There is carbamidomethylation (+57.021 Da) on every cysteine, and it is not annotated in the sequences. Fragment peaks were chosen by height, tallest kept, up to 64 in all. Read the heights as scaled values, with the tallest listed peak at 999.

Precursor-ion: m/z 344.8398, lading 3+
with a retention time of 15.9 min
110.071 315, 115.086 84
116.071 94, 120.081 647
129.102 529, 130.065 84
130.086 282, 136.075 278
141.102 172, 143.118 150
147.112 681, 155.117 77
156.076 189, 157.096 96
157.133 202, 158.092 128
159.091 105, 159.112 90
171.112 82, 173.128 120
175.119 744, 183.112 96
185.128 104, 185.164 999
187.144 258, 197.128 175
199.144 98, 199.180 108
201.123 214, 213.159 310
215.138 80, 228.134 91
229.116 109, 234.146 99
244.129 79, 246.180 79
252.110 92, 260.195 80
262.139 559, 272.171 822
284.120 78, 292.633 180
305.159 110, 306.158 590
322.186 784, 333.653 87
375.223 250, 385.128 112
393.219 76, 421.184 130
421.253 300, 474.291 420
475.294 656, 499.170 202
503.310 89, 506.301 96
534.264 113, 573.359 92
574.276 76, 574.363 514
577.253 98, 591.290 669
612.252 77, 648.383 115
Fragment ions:
mz,ion
175.119,y1 +R
322.186,y2 +F
421.253,y3 +V
648.383,y5 +NL
393.219,y6++ +H
385.128,b3 +SCH
499.170,b4 +N
612.252,b5 +L
158.092,y1-NH3
305.159,y2-NH3
421.184,b7-NH3++
110.071,imm H
120.081,imm F
Top hit: SCHNLVFR
ID confidence: very high, 99%
Alternative assignments: -
Calculated mass: 1031.4971 Da; Error: +0.5 ppm; Matched intensity: 24%; Backbone bonds with an ion: 6 of 7; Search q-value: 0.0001; Observed mass: 1031.498 Da; Residues the ladder does not order: S1-C2

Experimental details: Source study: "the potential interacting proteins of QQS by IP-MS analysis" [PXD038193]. The sample is from Arabidopsis thaliana. Cleavage enzyme: trypsin. Spectra from LTQ, fragmentation method HCD.